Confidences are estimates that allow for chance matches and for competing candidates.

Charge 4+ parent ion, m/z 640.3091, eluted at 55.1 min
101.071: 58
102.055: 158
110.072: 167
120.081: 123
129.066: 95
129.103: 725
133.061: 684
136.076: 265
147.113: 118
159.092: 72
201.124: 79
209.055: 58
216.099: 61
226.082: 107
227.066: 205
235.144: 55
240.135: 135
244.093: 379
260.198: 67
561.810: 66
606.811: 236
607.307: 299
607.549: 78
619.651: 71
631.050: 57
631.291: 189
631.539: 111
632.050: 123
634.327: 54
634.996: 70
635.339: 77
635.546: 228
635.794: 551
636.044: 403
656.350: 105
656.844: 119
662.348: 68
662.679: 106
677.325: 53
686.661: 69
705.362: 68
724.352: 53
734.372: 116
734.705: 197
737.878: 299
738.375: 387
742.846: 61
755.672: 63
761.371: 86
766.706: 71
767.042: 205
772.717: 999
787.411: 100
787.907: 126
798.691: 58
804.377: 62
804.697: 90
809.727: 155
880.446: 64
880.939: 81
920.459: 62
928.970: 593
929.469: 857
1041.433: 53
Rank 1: DQNSEKPGEVYVPRDENFGHLK
Confidence: 0.90
Also possible: nothing close
Modified residues: none | Precursor mass error: -4.9 ppm | Bonds covered: 12 of 21 | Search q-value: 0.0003 | Observed mass: 2557.207 Da
Peak labels:
| m/z | ion |
|---|---|
| 147.113 | y1 |
| 260.198 | y2 |
| 606.811 | y10++ |
| 656.350 | y11++ |
| 737.878 | y12++ |
| 787.411 | y13++ |
| 880.446 | y15++ |
| 928.970 | y16++ |
| 619.651 | y16+++ |
| 662.348 | y17+++ |
| 705.362 | y18+++ |
| 734.372 | y19+++ |
| 244.093 | b2 |
| 129.103 | y1-H2O |
| 920.459 | y16-NH3++ |
| 226.082 | b2-H2O |
| 227.066 | b2-NH3 |
| 216.099 | a2 |
| 101.071 | immonium Q |
| 102.055 | immonium E |
| 110.072 | immonium H |
| 120.081 | immonium F |
| 136.076 | immonium Y |
| 662.679 | y17+++ 13C |
| 734.705 | y19+++ 13C |
| 738.375 | y12++ 13C |
| 787.907 | y13++ 13C |
| 880.939 | y15++ 13C |
| 929.469 | y16++ 13C |

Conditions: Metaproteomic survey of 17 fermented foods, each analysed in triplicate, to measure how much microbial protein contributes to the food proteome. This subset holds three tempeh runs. The sample: material: tempeh; extract: SDS lysate, S-Trap tryptic peptides. The enzyme used for digestion was trypsin. Instrument: Orbitrap Exploris 480; fragmentation: HCD.